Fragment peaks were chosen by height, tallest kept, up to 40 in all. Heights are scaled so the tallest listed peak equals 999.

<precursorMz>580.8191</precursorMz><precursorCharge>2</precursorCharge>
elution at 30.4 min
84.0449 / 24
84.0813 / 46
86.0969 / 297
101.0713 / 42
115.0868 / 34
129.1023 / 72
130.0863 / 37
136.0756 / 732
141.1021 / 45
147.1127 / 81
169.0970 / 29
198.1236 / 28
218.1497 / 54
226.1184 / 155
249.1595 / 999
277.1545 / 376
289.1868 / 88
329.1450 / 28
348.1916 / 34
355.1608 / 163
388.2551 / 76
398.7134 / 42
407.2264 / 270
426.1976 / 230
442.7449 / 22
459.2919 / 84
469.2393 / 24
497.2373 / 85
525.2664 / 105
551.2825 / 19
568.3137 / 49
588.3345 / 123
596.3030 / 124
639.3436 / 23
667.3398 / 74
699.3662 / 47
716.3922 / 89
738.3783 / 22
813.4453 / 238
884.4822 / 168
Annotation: 249.16 is a2; 136.08 is immonium Y; 277.15 is b2; 86.10 is immonium L/I; 407.23 is y8 2+; 813.45 is y8; 426.20 is APQE internal; 884.48 is y9; 355.16 is PQE internal; 226.12 is PQ internal; 596.30 is PQEAVA internal; 588.33 is y6; 525.27 is PQEAV internal; 716.39 is y7; 289.19 is y3; 459.29 is y5; 147.11 is y1; 388.26 is y4; 129.10 is y1-H2O; 218.15 is y2; 699.37 is y7-NH3; 84.08 is immonium K-NH3; 141.10 is AP-CO internal; 398.71 is y8-NH3 2+; 101.07 is immonium Q; 130.09 is y1-NH3; 348.19 is b3; 169.10 is AP internal; 329.15 is QEA internal; 198.12 is PQ-CO internal; 84.04 is immonium E-H2O; 442.74 is y9 2+
Sequences that fit:
- YIAPQEAVAAK (firm)
Monoisotopic mass: 1159.6237 Da
Error: -0.1 ppm
Explained intensity: 94%
Bond coverage: 9 of 10
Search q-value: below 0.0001
Stretches of unproven order: Y1-I2

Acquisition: Sampled organism(s): Ovis aries. The digest was prepared with trypsin. MS used: Q Exactive Plus.